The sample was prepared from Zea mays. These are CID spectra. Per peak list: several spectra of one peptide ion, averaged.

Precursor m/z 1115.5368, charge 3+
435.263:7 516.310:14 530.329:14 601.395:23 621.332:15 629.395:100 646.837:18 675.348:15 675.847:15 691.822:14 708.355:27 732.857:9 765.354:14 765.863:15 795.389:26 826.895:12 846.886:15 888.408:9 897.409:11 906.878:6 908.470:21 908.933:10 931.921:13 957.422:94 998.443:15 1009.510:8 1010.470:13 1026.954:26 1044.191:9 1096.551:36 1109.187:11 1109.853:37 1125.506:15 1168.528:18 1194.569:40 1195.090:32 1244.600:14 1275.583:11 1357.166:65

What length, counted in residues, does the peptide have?
It has 31 residues.

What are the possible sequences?
1. EYEVHDAIPASIGFYTSDGPVSTLSSDALFR | 99%

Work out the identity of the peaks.
435.263,y3
621.332,y5
708.355,y6
795.389,y7
908.470,y8
1009.510,y9
1096.551,y10
646.837,y12++
675.348,y13++
732.857,y14++
826.895,y16++
1010.470,y19++
1194.569,y23++
957.422,b8
1125.506,b10
691.822,b13++
765.354,b14++
846.886,b15++
897.409,b16++
998.443,b18++
1026.954,b19++
1168.528,b22++
1275.583,b24++
888.408,b16-H2O++
931.921,b17-H2O++
1109.853,precursor-NH3+++
675.847,y13++ 13C
765.863,b14++ 13C
1195.090,y23++ 13C

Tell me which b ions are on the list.
b8, b10, b13, b14, b15, b16, b18, b19, b22 and b24.